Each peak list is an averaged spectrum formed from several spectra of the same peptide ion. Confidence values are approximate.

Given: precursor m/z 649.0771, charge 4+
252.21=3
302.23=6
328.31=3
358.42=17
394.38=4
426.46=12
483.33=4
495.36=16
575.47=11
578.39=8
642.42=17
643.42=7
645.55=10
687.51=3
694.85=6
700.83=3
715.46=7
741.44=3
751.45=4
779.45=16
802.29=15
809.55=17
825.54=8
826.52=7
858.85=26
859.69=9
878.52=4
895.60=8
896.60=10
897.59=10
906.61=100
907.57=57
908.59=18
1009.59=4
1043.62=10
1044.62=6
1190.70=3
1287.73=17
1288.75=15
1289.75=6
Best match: HIEDM[Oxidation]HVLITTPFHPAYVTAER
How sure: very strong, 99%
Close rivals: none
Mods: oxidation on M5
Elemental formula: C117H177N31O34S
Monoisotopic mass: 2592.2795 Da
Explained intensity: 67%
Bonds covered: 11 of 21
Stretches of unproven order: H1-D4, I9-T11, A16-Y17, V18-R22
Assignments: 575.47 is y5 | 809.55 is y7 | 906.61 is y8 | 1043.62 is y9 | 1190.70 is y10 | 1287.73 is y11 | 802.29 is y14 2+ | 858.85 is y15 2+ | 495.36 is b4 | 642.42 is b5 | 779.45 is b6 | 878.52 is b7 | 751.45 is a6 | 643.42 is b5 iso1 | 907.57 is y8 iso1 | 1044.62 is y9 iso1 | 1288.75 is y11 iso1

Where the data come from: Taxon: Zea mays. Fragmented using HCD. Expect fragment mass errors of up to 0.5 m/z.